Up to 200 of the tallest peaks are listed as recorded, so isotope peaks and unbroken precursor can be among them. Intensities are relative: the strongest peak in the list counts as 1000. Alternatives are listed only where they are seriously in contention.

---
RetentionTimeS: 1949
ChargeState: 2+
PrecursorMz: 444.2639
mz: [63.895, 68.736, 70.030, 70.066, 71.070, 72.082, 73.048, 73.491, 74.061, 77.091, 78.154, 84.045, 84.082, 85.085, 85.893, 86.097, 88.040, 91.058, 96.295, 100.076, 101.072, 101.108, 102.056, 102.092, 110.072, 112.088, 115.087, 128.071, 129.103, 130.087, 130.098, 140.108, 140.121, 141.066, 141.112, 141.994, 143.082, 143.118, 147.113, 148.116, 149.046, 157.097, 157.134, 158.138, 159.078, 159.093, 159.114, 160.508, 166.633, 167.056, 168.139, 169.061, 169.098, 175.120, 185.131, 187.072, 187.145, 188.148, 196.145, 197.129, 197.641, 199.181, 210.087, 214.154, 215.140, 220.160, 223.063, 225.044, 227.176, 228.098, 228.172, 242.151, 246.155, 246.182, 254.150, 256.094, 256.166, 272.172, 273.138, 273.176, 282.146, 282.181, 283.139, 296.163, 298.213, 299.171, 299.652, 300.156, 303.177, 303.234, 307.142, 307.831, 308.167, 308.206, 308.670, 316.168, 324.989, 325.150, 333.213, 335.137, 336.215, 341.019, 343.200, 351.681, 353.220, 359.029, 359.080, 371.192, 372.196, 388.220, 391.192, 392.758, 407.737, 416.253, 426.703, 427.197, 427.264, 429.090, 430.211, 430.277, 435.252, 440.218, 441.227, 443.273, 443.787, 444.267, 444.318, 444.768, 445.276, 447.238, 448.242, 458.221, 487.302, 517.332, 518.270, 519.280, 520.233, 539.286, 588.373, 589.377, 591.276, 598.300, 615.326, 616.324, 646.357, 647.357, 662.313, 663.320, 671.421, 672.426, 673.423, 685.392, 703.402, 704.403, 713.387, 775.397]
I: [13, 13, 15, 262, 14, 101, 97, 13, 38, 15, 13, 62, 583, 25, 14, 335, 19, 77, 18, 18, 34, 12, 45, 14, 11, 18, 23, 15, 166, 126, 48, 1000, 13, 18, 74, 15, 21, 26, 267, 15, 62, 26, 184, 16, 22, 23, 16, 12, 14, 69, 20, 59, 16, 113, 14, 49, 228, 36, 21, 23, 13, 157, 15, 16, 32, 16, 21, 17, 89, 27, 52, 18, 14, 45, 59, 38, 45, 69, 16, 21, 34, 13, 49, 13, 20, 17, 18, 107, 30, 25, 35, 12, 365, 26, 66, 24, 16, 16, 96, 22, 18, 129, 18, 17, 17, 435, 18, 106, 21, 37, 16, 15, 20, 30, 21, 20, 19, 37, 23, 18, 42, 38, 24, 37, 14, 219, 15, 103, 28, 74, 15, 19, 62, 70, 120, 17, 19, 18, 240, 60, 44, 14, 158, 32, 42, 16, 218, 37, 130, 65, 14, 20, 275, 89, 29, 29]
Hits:
1) K(+56.03)DAK(+56.03)SVK (confidence 90%)
Modifications: propionylation on K1 and propionylation on K4
Formula: C39H70N10O13
Mass error: +1.0 ppm
Explained intensity: 31%
Bond coverage: 6 of 6
Protein: Large ribosomal subunit protein eL38 (RPL38, P63173)
Taxon: Homo sapiens
Observed mass: 886.513 Da
Residues whose order the peaks leave open: none
Ion assignments:
m/z 72.082: imm(V)
m/z 84.082: imm(K-NH3)
m/z 85.085: imm(K-NH3) isotope
m/z 88.040: imm(D)
m/z 101.108: imm(K)
m/z 129.103: y1-H2O
m/z 130.087: y1-NH3
m/z 147.113: y1
m/z 148.116: y1 isotope
m/z 157.134: a1
m/z 158.138: a1 isotope
m/z 228.172: y2-H2O
m/z 246.182: y2
m/z 282.146: b2-H2O
m/z 300.156: b2
m/z 333.213: y3
m/z 343.200: a3
m/z 371.192: b3
m/z 372.196: b3 isotope
m/z 435.252: precursor-H2O^2+
m/z 444.267: precursor^2+
m/z 444.768: precursor^2+ isotope
m/z 517.332: y4
m/z 588.373: y5
m/z 589.377: y5 isotope
m/z 685.392: y6-H2O
m/z 703.402: y6
m/z 704.403: y6 isotope

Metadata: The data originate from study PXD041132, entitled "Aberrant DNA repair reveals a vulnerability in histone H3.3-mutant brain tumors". Organism of origin: Homo sapiens. Conditions of this sample: strain: U2OS; material: cells (histone gel bands from total extract). Digestion was done with trypsin. MS2 spectra: HCD, acquired on Q Exactive HF.